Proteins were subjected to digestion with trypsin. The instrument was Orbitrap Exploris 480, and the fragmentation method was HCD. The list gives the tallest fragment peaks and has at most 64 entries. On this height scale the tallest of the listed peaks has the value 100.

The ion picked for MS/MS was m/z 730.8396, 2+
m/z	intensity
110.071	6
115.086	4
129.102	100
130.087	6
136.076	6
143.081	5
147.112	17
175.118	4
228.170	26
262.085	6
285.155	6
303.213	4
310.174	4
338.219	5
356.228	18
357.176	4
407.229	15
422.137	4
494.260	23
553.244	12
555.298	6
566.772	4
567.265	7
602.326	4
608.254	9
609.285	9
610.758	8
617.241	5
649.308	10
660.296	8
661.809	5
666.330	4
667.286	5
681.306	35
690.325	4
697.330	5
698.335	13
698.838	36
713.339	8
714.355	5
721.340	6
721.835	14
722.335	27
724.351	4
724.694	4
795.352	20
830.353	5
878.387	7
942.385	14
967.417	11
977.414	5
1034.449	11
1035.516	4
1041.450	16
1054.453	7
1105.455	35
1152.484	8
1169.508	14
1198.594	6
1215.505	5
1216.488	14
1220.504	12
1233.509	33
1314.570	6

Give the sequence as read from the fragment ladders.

Precursor: m/z 730.8396; charge: 2+; neutral mass: 1459.665 Da.

y series | from C-terminus | start H2O + H+ (19.018):
y1 147.112: +128.094 = K
y2 310.174: +163.062 = Y
y3 407.229: +97.055 = P
y4 494.260: +87.031 = S
y5 609.285: +115.025 = D
y(n) 795.352: +186.067 = a gap (could be W, or A + D, or E + G, in either order)
y(n) 942.385: +147.033 = M(+15.99)
y(n) 1105.455: +163.070 = Y
y(n) 1233.509: +128.054 = Q
End of the y ladder to MH+: 227.16 = a gap (could be K + V, in either order)

Stepping through the b ions from the N-terminus, beginning from a proton (1.007):
b2 228.170: +227.163 = a gap (could be K + V, in either order)
b3 356.228: +128.058 = Q
b5 666.330: +310.102 = a gap (could be M(+15.99) + Y, in either order)
b(n) 967.417: +301.087 = a gap (could be D + W, in either order)
b(n) 1054.453: +87.036 = S
b(n) 1314.570: +260.117 = a gap (could be L/I + M(+15.99), or P + Y, in either order)
MH+ - H2O - last b ion: 128.09 = K

What the steps support is {227.163}QYM[Oxidation]{186.067}DSPYK; they leave the rest open.

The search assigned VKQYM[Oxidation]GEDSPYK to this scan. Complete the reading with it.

227.163 = VK (calculated 227.163)
186.067 = GE (calculated 186.064)
Its calculated mass is 1459.665 Da, and the precursor gives 1459.665.

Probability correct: 99%
Ions assigned:
m/z 129.102: y1-H2O
m/z 130.087: y1-NH3
m/z 136.076: imm. Y
m/z 147.112: y1
m/z 228.170: b2
m/z 310.174: y2
m/z 338.219: b3-H2O
m/z 356.228: b3
m/z 407.229: y3
m/z 494.260: y4
m/z 602.326: b5-CH4SO
m/z 608.254: y10-H2O²⁺
m/z 609.285: y5
m/z 649.308: b5-NH3
m/z 666.330: b5
m/z 681.306: y11²⁺
m/z 698.838: parent-CH4SO²⁺
m/z 721.835: parent-H2O²⁺
m/z 722.335: parent-NH3²⁺
m/z 795.352: y7
m/z 878.387: y8-CH4SO
m/z 942.385: y8
m/z 967.417: b8
m/z 1041.450: y9-CH4SO
m/z 1054.453: b9
m/z 1105.455: y9
m/z 1169.508: y10-CH4SO
m/z 1215.505: y10-H2O
m/z 1216.488: y10-NH3
m/z 1233.509: y10
m/z 1314.570: b11